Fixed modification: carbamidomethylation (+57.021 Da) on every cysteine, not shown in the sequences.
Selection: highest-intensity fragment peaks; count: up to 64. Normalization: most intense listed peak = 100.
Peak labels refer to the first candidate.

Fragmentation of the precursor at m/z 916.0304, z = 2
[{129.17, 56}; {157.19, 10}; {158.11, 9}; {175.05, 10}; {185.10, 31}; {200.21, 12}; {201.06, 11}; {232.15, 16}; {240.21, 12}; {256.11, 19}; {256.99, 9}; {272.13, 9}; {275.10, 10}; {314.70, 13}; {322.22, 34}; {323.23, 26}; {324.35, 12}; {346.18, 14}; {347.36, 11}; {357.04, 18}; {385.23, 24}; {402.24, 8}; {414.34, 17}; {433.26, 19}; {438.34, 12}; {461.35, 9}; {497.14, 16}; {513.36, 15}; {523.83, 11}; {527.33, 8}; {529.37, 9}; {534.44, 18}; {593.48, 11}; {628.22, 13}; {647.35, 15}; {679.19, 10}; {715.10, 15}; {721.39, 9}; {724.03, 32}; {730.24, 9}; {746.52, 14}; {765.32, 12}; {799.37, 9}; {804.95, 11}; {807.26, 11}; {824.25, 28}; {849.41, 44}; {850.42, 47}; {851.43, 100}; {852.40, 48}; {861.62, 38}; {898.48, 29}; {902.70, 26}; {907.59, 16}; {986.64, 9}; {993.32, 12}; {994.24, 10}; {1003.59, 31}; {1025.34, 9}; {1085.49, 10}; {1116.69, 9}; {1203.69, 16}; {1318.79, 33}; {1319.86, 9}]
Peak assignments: y2 +KK = 275.10 | y3 +A = 346.18 | y4 +S = 433.26 | y6 +IT = 647.35 | y7 +V = 746.52 | y9 +GV = 902.70 | y10 +T = 1003.59 | y11 +I = 1116.69 | y12 +S = 1203.69 | y13 +D = 1318.79 | y14²⁺ +K = 724.03 | y16²⁺ +AE = 824.25 | b2 +LA = 185.10 | b3 +A = 256.11 | b4 +E = 385.23 | b5 +K = 513.36 | b6 +D = 628.22 | b11 = 1085.49 | y1-H2O = 129.17 | y17-H2O²⁺ = 850.42 | a2 = 157.19 | b10 or y10-NH3 = 986.64 | y13 13C = 1319.86
Top candidate: LAAEKDSITGVVITSAKK
Probability correct: 0.99
Formula: C80H143N21O27
Theoretical neutral mass: 1830.0462 Da
Taxon: Mycolicibacterium smegmatis
Observed mass: 1830.046 Da

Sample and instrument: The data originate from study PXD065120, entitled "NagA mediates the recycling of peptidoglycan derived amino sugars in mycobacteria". Source species: Mycolicibacterium smegmatis. Cells grown in 7H9 to OD600 0.8, lysed by lysozyme, bead-beating and sonication; proteins run briefly on SDS-PAGE, in-gel trypsin digestion; nanoLC on Orbitrap Fusion, HCD, label-free. The sample: material: whole cells; medium: Middlebrook 7H9; time: mid-exponential phase (OD600 0.8); genotype: nagA deletion mutant. Proteins were subjected to digestion with trypsin. MS used: Orbitrap Fusion. Expect fragment mass errors of up to 0.5 m/z.